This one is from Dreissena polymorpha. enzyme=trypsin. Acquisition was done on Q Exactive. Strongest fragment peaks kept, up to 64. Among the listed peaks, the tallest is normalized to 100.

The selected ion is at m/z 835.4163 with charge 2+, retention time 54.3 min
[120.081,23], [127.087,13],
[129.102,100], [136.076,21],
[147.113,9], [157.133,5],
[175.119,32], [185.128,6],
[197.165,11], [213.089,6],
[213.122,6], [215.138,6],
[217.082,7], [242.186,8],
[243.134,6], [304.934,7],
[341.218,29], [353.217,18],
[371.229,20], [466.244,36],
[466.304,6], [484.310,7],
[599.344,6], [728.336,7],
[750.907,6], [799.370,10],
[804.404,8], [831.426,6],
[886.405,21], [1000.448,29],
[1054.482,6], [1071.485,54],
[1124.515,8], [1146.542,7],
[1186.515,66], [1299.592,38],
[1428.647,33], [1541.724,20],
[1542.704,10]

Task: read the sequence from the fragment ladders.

For precursor m/z 835.4163 and charge 2+: neutral mass 1668.818 Da.

y series, read from the C-terminus, beginning at water plus a proton (19.018):
y1 175.119: +156.101 = R
y3 466.244: +291.125 = a gap that could be Q + Y
y5 728.336: +262.092 = a gap that could be D + F, or M + M
y6 799.370: +71.034 = A
y7 886.405: +87.035 = S
y8 1000.448: +114.043 = N
y9 1071.485: +71.037 = A
y10 1186.515: +115.030 = D
y11 1299.592: +113.077 = L/I
y12 1428.647: +129.055 = E
y13 1541.724: +113.077 = L/I
How far from the last y ion to MH+? 128.10 = K

Take a proton (1.007) as the start and read the b series from the N-terminus:
b2 242.186: +241.179 = a gap that could be K + L/I
b3 371.229: +129.043 = E
b4 484.310: +113.081 = L/I
b5 599.344: +115.034 = D

That gives KLELDANSA(262.092 Da)(291.125 Da)R; these steps do not settle the rest. Each L may be isoleucine.

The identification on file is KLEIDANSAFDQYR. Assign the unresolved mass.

Gap 262.092 -> FD (262.095)
Gap 291.125 -> QY (291.122)
Peptide mass: 1668.811 Da (calculated).

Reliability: 0.99
Fragment assignments: 120.081: imm(F); 136.076: imm(Y); 175.119: y1+; 215.138: internal-LE-CO; 242.186: b2+; 243.134: internal-LE; 353.217: b3-H2O+; 371.229: b3+; 466.244: y3+; 466.304: b4-H2O+; 484.310: b4+; 599.344: b5+; 728.336: y5+; 799.370: y6+; 886.405: y7+; 1000.448: y8+; 1071.485: y9+; 1186.515: y10+; 1299.592: y11+; 1428.647: y12+; 1541.724: y13+